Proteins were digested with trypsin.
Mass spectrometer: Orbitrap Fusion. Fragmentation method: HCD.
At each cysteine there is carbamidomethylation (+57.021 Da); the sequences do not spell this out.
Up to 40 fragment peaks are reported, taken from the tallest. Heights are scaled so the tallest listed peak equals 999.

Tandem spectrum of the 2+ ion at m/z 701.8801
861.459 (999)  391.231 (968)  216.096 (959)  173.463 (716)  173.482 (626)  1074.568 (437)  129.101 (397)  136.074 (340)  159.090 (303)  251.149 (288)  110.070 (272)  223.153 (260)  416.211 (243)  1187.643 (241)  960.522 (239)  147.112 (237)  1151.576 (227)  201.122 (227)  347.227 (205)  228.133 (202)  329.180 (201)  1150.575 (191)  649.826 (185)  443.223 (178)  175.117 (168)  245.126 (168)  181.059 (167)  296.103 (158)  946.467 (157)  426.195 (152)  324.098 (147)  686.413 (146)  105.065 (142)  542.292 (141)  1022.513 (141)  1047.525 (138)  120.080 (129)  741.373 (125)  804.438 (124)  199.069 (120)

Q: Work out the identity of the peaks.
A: 147.112 = y1 +K | 347.227 = y3 +SL | 804.438 = y8 | 861.459 = y9 +G | 960.522 = y10 +V | 1074.568 = y11 +N | 1187.643 = y12 +L | 216.096 = b2 +SQ | 329.180 = b3 +L | 443.223 = b4 +N | 542.292 = b5 +V | 129.101 = y1-H2O | 199.069 = b2-NH3 | 426.195 = b4-NH3

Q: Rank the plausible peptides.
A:
- SQLNVGTAADVSLK, secure

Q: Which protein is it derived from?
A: Filamin-C (H4Q32_018069, A0ABQ8LBE8), residues 1981 to 1994; it is shared, with other genes numbering 1.